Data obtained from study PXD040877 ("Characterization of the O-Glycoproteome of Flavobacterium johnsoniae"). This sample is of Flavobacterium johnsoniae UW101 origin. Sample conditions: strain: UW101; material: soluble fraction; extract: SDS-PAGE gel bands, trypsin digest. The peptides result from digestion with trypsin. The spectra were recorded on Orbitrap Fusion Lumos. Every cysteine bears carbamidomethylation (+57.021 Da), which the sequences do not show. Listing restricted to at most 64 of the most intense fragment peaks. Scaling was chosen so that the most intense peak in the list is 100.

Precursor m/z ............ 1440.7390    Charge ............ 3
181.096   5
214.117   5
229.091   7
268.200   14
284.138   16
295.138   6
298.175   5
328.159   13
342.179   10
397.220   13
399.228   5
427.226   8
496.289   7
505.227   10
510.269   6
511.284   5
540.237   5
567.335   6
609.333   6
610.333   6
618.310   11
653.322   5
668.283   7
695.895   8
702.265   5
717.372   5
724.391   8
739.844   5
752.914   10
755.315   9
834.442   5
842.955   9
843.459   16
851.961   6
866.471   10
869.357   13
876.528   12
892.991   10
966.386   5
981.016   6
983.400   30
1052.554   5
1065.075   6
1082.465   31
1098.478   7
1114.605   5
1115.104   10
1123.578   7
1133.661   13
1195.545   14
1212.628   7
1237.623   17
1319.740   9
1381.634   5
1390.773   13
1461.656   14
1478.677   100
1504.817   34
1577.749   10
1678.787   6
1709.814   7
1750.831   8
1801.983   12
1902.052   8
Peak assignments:
668.283: y6
755.315: y7 +S
869.357: y8 +N
983.400: y9 +N
1082.465: y10 +V
1195.545: y11 +I
1381.634: y12 +W
1478.677: y13 +P
739.844: y13++
1577.749: y14 +V
1678.787: y15 +T
268.200: b2 +[+26.0157]-IK
876.528: b8
1133.661: b11 +SGL
567.335: b11++
1319.740: b12 +W
1390.773: b13 +A
695.895: b13++
1504.817: b14 +N
752.914: b14++
851.961: b16++ +PT
1801.983: b17 +V
1065.075: b20++ +VNN
1114.605: b21++ +V
1461.656: y13-NH3
842.955: b16-H2O++
892.991: b17-NH3++
214.117: int VN
229.091: int NN
284.138: int PW
298.175: int PTV
328.159: int VNN
342.179: int PPF
397.220: int PWI
427.226: int VVNN
496.289: int VPWI
510.269: int PPFPA
511.284: int PTVVN
609.333: int PPFPAV
610.333: int PWIVN
843.459: b16-H2O++ isotope
1115.104: b21++ isotope
Rank 1: [+26.0157]-IKPPFPAVSGLWANPTVVNNVETIATVPWIVNNSGDDYAK, moderate
Neutral mass: 4319.195 Da